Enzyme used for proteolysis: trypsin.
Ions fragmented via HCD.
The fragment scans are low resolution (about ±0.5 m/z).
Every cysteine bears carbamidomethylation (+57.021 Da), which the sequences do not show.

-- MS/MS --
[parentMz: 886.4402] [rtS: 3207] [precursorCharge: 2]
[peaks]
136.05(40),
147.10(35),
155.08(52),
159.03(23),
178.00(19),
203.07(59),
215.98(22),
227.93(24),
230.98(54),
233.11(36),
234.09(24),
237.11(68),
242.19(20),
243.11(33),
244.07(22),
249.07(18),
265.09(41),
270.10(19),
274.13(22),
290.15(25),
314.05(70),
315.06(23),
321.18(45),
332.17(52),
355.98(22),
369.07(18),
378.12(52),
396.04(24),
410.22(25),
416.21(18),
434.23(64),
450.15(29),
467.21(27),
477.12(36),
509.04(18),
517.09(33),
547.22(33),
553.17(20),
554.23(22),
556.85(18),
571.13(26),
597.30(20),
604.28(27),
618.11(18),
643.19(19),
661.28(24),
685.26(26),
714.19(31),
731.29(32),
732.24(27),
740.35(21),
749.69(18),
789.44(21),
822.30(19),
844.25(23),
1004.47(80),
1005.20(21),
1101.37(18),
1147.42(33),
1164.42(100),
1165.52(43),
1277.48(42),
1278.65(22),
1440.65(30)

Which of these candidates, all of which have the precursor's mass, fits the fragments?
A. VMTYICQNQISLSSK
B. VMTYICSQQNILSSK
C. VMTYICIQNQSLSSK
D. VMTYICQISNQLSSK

VMTYICSQQNILSSK, listed as B. Matched b and y ions by option: 10 for A, 13 for B, 10 for C and 10 for D.

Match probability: 99%
Explained peaks: 1164.42 = y10 | 1004.47 = y9 | 314.05 = b3-18 | 434.23 = y4 | 203.07 = a2 | 230.98 = b2 | 332.17 = b3 | 321.18 = y3 | 1165.52 = y10 iso1 | 1277.48 = y11 | 136.05 = Imm-Y | 477.12 = b4-18 | 147.10 = y1 | 547.22 = y5 | 1440.65 = y12 | 467.21 = a4 | 661.28 = y6 | 1278.65 = y11 iso1 | 215.98 = y2-18 | 789.44 = y7 | 740.35 = a6 | 416.21 = y4-18